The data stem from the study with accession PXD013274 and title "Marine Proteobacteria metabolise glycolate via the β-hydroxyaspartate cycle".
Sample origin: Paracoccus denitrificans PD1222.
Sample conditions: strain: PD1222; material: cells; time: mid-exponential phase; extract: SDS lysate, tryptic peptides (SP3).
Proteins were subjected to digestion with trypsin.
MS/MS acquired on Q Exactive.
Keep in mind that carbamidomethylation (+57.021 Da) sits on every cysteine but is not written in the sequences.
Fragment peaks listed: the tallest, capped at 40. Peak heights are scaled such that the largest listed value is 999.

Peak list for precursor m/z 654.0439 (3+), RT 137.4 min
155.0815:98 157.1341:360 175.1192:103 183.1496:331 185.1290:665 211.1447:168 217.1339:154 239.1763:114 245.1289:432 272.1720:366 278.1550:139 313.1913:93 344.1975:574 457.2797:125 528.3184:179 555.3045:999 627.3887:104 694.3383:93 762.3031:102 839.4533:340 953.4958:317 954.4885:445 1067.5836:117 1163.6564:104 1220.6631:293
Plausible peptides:
* LAVPFVIGPLNGNLPWPR - high
Chemical formula: C95H146N24O21 | Bonds covered: 9 of 17 | Protein: Glycosyl transferase, group 1 (Pden_3655, A1B878) | Residues whose order the peaks leave open: L1-A2, V3-F5, G8-L10, G12-L14, P15-W16
Marked peaks: 155.0815 (GP internal); 157.1341 (a2); 175.1192 (y1); 183.1496 (PL-CO internal); 185.1290 (b2); 211.1447 (PL internal); 217.1339 (PF-CO internal); 245.1289 (PF internal); 272.1720 (y2); 278.1550 (y4++); 344.1975 (VPF internal); 457.2797 (PFVI internal); 528.3184 (b5); 555.3045 (y4); 627.3887 (b6); 839.4533 (y7); 953.4958 (y8); 1220.6631 (y11)